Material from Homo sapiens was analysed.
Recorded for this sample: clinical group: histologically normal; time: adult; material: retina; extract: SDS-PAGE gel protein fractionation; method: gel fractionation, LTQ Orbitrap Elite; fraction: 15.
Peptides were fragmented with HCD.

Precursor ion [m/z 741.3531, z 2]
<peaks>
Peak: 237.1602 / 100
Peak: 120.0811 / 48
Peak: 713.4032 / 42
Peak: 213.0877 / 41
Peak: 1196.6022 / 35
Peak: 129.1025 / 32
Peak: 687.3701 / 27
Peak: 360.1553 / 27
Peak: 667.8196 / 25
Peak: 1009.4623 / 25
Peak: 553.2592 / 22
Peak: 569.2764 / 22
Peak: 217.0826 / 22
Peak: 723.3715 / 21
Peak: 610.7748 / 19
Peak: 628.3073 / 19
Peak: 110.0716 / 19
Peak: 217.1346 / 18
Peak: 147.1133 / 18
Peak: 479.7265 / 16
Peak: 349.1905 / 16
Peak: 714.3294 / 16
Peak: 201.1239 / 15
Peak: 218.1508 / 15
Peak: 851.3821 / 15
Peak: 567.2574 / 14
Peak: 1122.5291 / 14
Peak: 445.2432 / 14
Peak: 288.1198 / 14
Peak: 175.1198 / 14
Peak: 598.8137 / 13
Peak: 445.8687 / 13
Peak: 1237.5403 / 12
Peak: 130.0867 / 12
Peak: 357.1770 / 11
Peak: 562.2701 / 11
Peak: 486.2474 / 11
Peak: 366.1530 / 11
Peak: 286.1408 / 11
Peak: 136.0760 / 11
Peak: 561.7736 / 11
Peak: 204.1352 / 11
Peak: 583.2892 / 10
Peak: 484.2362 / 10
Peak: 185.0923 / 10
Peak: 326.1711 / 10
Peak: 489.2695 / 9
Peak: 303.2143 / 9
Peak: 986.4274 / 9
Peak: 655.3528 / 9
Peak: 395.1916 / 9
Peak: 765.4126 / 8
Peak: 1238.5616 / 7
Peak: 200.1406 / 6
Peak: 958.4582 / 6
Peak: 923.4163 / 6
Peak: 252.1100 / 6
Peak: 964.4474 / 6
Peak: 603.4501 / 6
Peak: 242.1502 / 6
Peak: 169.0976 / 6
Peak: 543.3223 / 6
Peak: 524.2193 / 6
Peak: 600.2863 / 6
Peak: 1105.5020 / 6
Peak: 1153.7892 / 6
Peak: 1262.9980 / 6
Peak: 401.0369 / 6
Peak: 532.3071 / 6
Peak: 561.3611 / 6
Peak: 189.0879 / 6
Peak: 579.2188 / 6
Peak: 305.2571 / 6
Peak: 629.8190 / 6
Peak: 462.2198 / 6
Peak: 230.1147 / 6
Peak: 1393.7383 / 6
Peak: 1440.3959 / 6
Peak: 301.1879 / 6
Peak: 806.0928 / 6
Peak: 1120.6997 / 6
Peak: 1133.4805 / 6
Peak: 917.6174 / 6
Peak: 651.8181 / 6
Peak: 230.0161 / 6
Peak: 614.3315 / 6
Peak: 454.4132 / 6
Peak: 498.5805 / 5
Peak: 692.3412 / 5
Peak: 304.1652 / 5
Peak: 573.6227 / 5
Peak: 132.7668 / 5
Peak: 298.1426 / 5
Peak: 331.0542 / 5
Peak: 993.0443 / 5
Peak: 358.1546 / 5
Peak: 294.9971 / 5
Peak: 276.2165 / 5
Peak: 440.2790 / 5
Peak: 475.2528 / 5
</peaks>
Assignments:
mz,ion
147.11,y1+ +K
218.15,y2+ +A
349.19,y3+ +M
486.25,y4+ +H
600.29,y5+ +N
714.33,y6+ +N
851.38,y7+ +H
1009.46,y9+ +SA
1122.53,y10+ +L
561.77,y10++
667.82,y12++ +PD
360.16,b3+ +FPD
567.26,b10++
129.10,y1-H2O+
130.09,y1-NH3+
200.14,y2-H2O+
201.12,y2-NH3+
1105.50,y10-NH3+
553.26,y10-NH3++
610.77,y11-NH3++
217.13,a2+
326.17,internal PDL
366.15,internal HNN
484.24,internal PDLSA
110.07,Imm-H
120.08,Imm-F
562.27,y10++ 13C
Sequence: FPDLSAHNNHMAK
Estimated probability: 0.99
PTMs: none
Chemical formula: C64H96N20O19S
Share of listed intensity explained: 36%
Species: Homo sapiens